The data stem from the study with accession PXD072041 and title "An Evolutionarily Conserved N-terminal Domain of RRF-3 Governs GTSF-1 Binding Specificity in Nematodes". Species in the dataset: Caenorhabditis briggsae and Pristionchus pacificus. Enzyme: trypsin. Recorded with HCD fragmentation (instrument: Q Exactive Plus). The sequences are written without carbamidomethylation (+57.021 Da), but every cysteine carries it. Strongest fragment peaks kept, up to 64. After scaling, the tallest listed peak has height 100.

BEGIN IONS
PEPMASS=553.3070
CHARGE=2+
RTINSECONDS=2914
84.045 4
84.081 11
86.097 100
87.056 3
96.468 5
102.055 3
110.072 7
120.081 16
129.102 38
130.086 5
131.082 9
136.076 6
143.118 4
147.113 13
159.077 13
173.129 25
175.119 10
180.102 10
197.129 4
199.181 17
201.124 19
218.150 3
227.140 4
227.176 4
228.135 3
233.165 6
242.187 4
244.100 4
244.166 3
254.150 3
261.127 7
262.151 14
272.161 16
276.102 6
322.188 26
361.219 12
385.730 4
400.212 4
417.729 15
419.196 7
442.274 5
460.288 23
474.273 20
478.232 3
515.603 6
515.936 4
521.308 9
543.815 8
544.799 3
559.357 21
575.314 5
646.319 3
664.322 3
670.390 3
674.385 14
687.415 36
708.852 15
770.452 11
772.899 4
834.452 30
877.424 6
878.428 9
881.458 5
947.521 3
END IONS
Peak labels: 84.05 Imm-Q-NH3 | 86.10 Imm-L/I | 131.08 a2 | 159.08 b2 | 175.12 y1 | 228.14 int(QV) | 244.17 a3 | 254.15 b3-H2O | 261.13 int(IM[Oxidation]) | 262.15 y2 | 272.16 b3 | 276.10 int(M[Oxidation]Q) | 361.22 y3 | 385.73 y7-CH4SO++ | 417.73 y7++ | 419.20 b4 | 442.27 y4-H2O | 460.29 y4 | 474.27 y8++ | 521.31 precursor-CH4SO++ | 559.36 y5 | 646.32 b6 | 670.39 y6-NH3 | 687.42 y6 | 770.45 y7-CH4SO | 834.45 y7
Best match: SAIM[Oxidation]QVVVSR
Confidence: near certain, 99%
Precursor error: +3.0 ppm
Matched intensity: 54%
Cleavages seen: 8 of 9
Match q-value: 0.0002
Protein's organism: Pristionchus pacificus